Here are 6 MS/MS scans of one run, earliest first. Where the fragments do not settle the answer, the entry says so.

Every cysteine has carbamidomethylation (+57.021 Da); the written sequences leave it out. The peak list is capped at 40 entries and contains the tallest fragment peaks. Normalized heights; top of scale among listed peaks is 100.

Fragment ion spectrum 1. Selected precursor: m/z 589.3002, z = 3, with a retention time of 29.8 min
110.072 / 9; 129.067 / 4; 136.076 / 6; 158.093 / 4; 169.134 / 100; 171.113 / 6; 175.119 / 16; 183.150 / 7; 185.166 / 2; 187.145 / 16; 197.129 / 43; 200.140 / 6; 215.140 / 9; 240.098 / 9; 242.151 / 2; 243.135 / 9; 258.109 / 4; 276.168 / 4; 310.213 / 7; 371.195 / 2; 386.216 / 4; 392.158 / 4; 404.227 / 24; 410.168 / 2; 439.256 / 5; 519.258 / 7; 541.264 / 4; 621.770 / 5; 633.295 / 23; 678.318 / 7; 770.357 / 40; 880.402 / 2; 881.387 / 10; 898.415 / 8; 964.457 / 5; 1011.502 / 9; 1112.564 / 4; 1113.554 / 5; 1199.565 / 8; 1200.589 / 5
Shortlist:
1. PVLEQSTLQHNN[+0.9840]QTR [firm]
Bond coverage: 11 of 14
Observed mass: 1764.879 Da
Identified fragments: 110.072 [imm(H)], 158.093 [y1-NH3], 169.134 [a2], 175.119 [y1], 187.145 [int TL-CO], 197.129 [b2], 215.140 [int TL], 240.098 [int EQ-H2O], 242.151 [int LQ], 243.135 [int LE], 258.109 [int EQ], 276.168 [y2], 310.213 [b3], 371.195 [int LEQ], 386.216 [y3-H2O], 404.227 [y3], 439.256 [b4], 519.258 [y4], 633.295 [y5], 770.357 [y6], 880.402 [y7-H2O], 881.387 [y7-NH3], 898.415 [y7], 1011.502 [y8]

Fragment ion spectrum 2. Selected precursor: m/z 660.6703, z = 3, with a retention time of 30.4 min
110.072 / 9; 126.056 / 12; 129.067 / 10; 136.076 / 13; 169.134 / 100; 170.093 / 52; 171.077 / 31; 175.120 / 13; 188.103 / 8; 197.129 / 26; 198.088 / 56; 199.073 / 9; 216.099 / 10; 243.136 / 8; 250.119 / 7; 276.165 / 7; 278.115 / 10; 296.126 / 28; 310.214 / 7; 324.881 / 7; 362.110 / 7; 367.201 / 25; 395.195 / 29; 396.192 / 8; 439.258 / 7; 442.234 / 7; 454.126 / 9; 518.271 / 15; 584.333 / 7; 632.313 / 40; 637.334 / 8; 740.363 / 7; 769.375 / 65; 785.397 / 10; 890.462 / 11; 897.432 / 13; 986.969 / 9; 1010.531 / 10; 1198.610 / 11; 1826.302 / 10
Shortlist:
1. QSPVLEQSTLQHNNQTR [firm]
Bond coverage: 8 of 16
Observed mass: 1978.989 Da
Identified fragments: 110.072 [imm(H)], 169.134 [int PV-CO], 175.120 [y1], 188.103 [a2], 197.129 [int PV], 198.088 [b2-H2O], 199.073 [b2-NH3], 216.099 [b2], 243.136 [int LE], 276.165 [y2], 296.126 [b3-NH3], 310.214 [int PVL], 395.195 [b4-NH3], 439.258 [int PVLE], 518.271 [y4], 632.313 [y5], 769.375 [y6], 897.432 [y7], 1198.610 [y10]

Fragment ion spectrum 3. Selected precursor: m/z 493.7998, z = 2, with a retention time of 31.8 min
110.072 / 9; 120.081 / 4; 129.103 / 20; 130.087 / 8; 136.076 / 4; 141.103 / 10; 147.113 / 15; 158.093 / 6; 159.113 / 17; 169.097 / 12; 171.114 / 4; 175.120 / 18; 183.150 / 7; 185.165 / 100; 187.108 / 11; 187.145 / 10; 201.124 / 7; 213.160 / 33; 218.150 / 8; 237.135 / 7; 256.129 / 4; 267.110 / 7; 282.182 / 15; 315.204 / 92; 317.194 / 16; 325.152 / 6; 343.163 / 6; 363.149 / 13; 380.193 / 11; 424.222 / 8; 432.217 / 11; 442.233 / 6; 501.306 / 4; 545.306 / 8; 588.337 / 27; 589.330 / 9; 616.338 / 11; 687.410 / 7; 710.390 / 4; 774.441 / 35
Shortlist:
1. VLSVSSVPAK [firm]
Bond coverage: 7 of 9
Observed mass: 985.585 Da
Identified fragments: 129.103 [y1-H2O], 130.087 [y1-NH3], 141.103 [int PA-CO], 147.113 [y1], 159.113 [int SV-CO], 169.097 [int PA], 185.165 [a2], 187.108 [int SV], 201.124 [y2-NH3], 213.160 [b2], 218.150 [y2], 282.182 [b3-H2O], 315.204 [y3], 501.306 [y5], 588.337 [y6], 687.410 [y7], 774.441 [y8]

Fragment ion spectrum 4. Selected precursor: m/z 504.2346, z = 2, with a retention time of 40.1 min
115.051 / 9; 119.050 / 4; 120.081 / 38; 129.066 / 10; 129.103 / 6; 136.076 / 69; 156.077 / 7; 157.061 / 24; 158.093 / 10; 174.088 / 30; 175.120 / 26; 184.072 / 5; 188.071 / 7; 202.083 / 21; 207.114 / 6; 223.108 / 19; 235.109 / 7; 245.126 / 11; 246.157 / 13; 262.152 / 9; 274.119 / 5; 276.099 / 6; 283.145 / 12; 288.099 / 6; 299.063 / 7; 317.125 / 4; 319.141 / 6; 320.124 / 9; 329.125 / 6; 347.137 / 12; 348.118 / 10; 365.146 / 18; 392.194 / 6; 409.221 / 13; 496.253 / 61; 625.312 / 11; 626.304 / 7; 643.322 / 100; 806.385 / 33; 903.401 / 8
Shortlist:
1. NSYFSFSR [firm]
Bond coverage: 6 of 7
Observed mass: 1006.455 Da
Identified fragments: 120.081 [imm(F)], 136.076 [imm(Y)], 158.093 [y1-NH3], 174.088 [a2], 175.120 [y1], 184.072 [b2-H2O], 202.083 [b2], 207.114 [int FS-CO], 235.109 [int FS], 245.126 [y2-NH3], 262.152 [y2], 347.137 [b3-H2O], 348.118 [b3-NH3], 365.146 [b3], 392.194 [y3-NH3], 409.221 [y3], 496.253 [y4], 625.312 [y5-H2O], 643.322 [y5], 806.385 [y6]

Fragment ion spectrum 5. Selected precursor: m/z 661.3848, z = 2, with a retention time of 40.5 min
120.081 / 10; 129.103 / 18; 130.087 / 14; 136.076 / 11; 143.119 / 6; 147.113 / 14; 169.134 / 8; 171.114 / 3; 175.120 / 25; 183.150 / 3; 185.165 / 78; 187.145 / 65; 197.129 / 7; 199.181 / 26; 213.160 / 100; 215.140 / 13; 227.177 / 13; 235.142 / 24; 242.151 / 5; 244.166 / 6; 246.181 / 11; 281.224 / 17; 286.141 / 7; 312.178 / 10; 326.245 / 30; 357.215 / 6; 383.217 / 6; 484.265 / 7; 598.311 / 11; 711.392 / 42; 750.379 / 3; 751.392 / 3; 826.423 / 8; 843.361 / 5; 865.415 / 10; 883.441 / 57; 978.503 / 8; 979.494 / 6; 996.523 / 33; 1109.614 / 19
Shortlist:
1. VIILGDLNTAHR [firm]
Bond coverage: 10 of 11
Observed mass: 1320.755 Da
Identified fragments: 143.119 [int LG-CO], 171.114 [int LG], 175.120 [y1], 185.165 [a2], 199.181 [int II-CO], 213.160 [b2], 227.177 [int II], 286.141 [int LGD], 312.178 [y2], 326.245 [b3], 383.217 [y3], 484.265 [y4], 598.311 [y5], 711.392 [y6], 826.423 [y7], 883.441 [y8], 979.494 [y9-NH3], 996.523 [y9], 1109.614 [y10]

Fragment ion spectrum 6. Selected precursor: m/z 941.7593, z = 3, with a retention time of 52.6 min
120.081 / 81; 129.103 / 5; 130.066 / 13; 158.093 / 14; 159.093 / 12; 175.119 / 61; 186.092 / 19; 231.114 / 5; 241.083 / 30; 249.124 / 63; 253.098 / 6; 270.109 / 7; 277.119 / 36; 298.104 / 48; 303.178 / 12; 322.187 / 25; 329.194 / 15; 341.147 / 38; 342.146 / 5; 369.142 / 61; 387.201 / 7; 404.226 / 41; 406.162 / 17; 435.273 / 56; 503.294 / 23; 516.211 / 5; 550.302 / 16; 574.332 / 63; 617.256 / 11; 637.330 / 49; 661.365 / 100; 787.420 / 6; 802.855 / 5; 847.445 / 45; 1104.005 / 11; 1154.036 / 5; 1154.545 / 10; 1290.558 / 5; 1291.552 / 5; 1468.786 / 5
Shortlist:
1. DSYRCFQPKQ[+0.9840]EGAFTCWSAVTGAR [tentative]
2. DSYRCFQ[+0.9840]PKQEGAFTCWSAVTGAR [tentative]
The fragments leave the site open.
Observed mass: 2822.256 Da
Identified fragments (best match): 120.081 [imm(F)], 158.093 [y1-NH3], 159.093 [imm(W)], 175.119 [y1], 231.114 [int FT-H2O], 249.124 [int FT], 303.178 [y3], 387.201 [y4-NH3], 404.226 [y4], 406.162 [b6-H2O 2+], 503.294 [y5], 574.332 [y6], 661.365 [y7], 847.445 [y8]

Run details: Taxonomy: Homo sapiens. Method used for fragmentation: HCD.